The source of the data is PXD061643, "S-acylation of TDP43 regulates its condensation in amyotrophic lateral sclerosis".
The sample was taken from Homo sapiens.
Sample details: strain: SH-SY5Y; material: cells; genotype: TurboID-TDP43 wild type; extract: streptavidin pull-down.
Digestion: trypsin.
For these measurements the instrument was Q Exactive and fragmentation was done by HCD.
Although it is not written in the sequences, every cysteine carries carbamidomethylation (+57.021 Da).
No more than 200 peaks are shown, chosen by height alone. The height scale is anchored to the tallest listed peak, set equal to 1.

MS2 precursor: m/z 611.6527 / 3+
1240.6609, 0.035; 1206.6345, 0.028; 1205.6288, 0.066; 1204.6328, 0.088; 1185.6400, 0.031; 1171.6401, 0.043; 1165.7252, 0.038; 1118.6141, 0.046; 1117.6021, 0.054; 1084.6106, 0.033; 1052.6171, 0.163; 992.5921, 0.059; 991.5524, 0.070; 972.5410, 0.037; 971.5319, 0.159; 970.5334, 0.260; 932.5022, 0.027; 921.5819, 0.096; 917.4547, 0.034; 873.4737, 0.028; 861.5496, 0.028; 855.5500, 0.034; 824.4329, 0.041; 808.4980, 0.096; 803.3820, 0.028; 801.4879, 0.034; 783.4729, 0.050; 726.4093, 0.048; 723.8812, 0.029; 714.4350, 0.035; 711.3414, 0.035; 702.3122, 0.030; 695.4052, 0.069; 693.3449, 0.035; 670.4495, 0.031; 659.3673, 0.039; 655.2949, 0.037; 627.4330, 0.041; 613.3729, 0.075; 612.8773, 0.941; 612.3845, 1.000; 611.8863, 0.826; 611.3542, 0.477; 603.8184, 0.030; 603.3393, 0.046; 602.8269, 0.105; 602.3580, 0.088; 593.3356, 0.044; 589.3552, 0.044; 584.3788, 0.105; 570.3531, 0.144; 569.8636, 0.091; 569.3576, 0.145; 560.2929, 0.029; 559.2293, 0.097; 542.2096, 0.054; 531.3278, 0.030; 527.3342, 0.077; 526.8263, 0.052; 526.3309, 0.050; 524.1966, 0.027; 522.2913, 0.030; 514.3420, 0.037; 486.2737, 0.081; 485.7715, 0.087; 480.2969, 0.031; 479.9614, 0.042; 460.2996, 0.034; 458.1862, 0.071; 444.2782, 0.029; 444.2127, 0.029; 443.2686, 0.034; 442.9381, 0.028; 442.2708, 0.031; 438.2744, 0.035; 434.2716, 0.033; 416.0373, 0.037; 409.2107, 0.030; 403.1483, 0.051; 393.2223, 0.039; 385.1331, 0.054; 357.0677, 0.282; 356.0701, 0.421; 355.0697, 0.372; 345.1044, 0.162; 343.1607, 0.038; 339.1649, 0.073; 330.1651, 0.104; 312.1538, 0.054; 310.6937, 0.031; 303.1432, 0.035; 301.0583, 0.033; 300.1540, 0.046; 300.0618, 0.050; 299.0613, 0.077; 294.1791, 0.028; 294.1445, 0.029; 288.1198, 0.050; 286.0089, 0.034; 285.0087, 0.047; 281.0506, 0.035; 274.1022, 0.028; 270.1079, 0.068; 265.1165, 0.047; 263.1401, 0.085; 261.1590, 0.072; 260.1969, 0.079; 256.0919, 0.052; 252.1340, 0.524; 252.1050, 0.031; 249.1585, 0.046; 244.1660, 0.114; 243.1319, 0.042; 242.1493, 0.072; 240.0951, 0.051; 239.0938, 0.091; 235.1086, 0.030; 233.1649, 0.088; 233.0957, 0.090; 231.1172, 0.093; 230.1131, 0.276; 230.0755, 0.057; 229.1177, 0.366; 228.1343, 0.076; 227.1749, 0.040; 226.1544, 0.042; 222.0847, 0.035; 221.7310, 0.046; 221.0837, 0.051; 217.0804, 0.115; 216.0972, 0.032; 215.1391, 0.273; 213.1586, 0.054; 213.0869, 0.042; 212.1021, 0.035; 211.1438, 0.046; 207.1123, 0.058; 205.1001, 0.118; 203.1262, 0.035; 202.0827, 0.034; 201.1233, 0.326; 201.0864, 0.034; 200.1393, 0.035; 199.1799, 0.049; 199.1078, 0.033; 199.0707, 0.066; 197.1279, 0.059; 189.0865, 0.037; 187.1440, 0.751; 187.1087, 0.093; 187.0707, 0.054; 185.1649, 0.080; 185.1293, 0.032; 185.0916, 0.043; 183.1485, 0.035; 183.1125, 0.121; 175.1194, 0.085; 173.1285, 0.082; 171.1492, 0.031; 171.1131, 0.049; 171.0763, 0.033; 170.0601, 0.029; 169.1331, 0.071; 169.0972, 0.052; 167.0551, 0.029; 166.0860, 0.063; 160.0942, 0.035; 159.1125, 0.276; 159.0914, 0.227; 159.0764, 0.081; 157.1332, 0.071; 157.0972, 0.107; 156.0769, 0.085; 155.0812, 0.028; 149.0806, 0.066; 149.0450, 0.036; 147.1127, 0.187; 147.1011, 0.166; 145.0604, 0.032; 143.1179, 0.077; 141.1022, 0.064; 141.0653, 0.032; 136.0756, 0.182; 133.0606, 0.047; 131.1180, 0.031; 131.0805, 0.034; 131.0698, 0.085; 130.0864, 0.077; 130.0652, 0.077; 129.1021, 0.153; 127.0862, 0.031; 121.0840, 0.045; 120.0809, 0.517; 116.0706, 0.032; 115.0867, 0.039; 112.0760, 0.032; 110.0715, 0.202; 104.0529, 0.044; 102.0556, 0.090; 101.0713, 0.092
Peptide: IDASELSFPFHESILK, probability 0.99
Chemical formula: C85H129N19O26
Calculated mass: 1831.9356 Da
Species: Homo sapiens
Precursor neutral mass: 1831.936 Da
Order taken from the database: I1-D2, E12-S13
Fragment assignments: immonium E (102.0556), immonium H (110.0715), immonium F (120.0809), immonium F isotope (121.0840), y1-H2O (129.1021), y1-NH3 (130.0864), y1 (147.1127), y3 2+ (187.1440), a2 (201.1233), b2 (229.1177), internal DAS-H2O (256.0919), y2 (260.1969), internal ASE-H2O (270.1079), internal DAS (274.1022), internal ASE (288.1198), b3 (300.1540), internal SEL-H2O (312.1538), internal SEL (330.1651), internal DASE (403.1483), y8 2+ (485.7715), y8 2+ isotope (486.2737), y5 (589.3552), y10 2+ (602.8269), y11 2+ (659.3673), internal PFHESI (711.3414), y12 2+ (723.8812), y6 (726.4093), y7 (873.4737), y8 (970.5334), y8 isotope (971.5319), y8 2nd isotope (972.5410), y9 (1117.6021), y9 isotope (1118.6141), y10 (1204.6328), y10 isotope (1205.6288), y10 2nd isotope (1206.6345)